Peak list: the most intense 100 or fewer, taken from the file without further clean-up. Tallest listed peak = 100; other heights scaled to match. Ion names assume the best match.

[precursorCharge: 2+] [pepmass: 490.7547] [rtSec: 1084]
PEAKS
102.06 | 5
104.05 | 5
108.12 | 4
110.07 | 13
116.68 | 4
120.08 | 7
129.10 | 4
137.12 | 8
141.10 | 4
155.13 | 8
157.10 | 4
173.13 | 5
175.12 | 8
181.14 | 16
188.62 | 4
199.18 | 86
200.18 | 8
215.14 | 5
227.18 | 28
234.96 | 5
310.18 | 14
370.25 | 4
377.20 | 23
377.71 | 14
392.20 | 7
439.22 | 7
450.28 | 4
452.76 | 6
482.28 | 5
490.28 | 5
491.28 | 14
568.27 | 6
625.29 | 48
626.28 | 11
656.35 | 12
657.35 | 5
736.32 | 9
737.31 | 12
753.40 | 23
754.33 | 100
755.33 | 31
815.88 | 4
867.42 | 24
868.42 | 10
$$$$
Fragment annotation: 181.14 is y1 +R[Label:13C(6)], 310.18 is y2 +E, 439.22 is y3 +E, 568.27 is y4 +E, 625.29 is y5 +G, 754.33 is y6 +E, 867.42 is y7 +L, 227.18 is b2 +LL, 736.32 is y6-H2O, 199.18 is a2, 102.06 is imm(E), 200.18 is a2 isotope, 755.33 is y6 isotope, 868.42 is y7 isotope
Top hit: LLEGEEER[Label:13C(6)] (99%)
Modifications: a heavy SILAC label on R8
Precursor error: +3.1 ppm
Share of listed intensity explained: 63%
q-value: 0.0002
Residues the ladder does not order: none

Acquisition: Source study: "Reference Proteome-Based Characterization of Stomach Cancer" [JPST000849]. The origin of the sample is Homo sapiens. The sample: strain: SNU-16; material: cells; health: stomach cancer; fraction: fraction 6. Proteolysis: trypsin. Tandem mass spectra were obtained on Q Exactive by means of HCD fragmentation.